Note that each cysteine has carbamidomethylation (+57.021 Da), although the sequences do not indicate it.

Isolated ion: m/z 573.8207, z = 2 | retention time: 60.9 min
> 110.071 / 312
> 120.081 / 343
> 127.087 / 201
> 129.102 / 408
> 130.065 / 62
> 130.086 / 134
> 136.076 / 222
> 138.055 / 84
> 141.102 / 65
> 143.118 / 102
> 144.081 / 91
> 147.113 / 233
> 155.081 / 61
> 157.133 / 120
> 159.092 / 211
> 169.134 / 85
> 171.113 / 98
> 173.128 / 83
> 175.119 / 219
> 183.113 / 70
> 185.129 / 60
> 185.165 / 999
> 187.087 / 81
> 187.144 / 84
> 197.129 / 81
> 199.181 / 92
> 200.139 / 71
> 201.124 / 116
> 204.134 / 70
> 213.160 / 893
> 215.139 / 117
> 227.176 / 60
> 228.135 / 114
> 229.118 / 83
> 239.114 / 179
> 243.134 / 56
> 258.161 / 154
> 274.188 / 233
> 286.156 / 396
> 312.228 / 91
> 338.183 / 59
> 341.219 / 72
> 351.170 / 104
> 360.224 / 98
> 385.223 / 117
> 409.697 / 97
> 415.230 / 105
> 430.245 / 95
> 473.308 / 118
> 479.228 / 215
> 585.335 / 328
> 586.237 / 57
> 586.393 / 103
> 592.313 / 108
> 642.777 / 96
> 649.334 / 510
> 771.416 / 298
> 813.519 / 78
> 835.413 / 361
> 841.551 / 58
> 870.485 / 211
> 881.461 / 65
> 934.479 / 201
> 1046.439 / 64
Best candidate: VIVWGLGAM(ox)GK (0.99)
Chemical formula: C53H87N13O13S; Theoretical neutral mass: 1145.6267 Da; Error: +0.1 ppm; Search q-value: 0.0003; Neutral mass: 1145.627 Da; Residues whose order the peaks leave open: V1-I2, G7-A8
Peaks accounted for:
> 110.071 / 312 [none]
> 120.081 / 343 [none]
> 127.087 / 201 [none]
> 129.102 / 408 [y1-H2O]
> 130.065 / 62 [none]
> 130.086 / 134 [y1-NH3]
> 136.076 / 222 [none]
> 138.055 / 84 [none]
> 141.102 / 65 [none]
> 143.118 / 102 [none]
> 144.081 / 91 [none]
> 147.113 / 233 [y1]
> 155.081 / 61 [none]
> 157.133 / 120 [none]
> 159.092 / 211 [imm W]
> 169.134 / 85 [none]
> 171.113 / 98 [none]
> 173.128 / 83 [none]
> 175.119 / 219 [none]
> 183.113 / 70 [none]
> 185.129 / 60 [none]
> 185.165 / 999 [a2]
> 187.087 / 81 [none]
> 187.144 / 84 [none]
> 197.129 / 81 [none]
> 199.181 / 92 [none]
> 200.139 / 71 [none]
> 201.124 / 116 [none]
> 204.134 / 70 [y2]
> 213.160 / 893 [b2]
> 215.139 / 117 [none]
> 227.176 / 60 [none]
> 228.135 / 114 [GLG internal]
> 229.118 / 83 [none]
> 239.114 / 179 [none]
> 243.134 / 56 [none]
> 258.161 / 154 [none]
> 274.188 / 233 [none]
> 286.156 / 396 [none]
> 312.228 / 91 [b3]
> 338.183 / 59 [none]
> 341.219 / 72 [none]
> 351.170 / 104 [y3]
> 360.224 / 98 [none]
> 385.223 / 117 [none]
> 409.697 / 97 [y8-NH3 2+]
> 415.230 / 105 [y5-CH4SO]
> 430.245 / 95 [none]
> 473.308 / 118 [none]
> 479.228 / 215 [y5]
> 585.335 / 328 [y7-CH4SO]
> 586.237 / 57 [none]
> 586.393 / 103 [none]
> 592.313 / 108 [y6]
> 642.777 / 96 [none]
> 649.334 / 510 [y7]
> 771.416 / 298 [y8-CH4SO]
> 813.519 / 78 [none]
> 835.413 / 361 [y8]
> 841.551 / 58 [none]
> 870.485 / 211 [y9-CH4SO]
> 881.461 / 65 [none]
> 934.479 / 201 [y9]
> 1046.439 / 64 [none]

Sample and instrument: Proteins were cut into peptides with trypsin. For these measurements the instrument was Orbitrap Exploris 480 and fragmentation was done by HCD.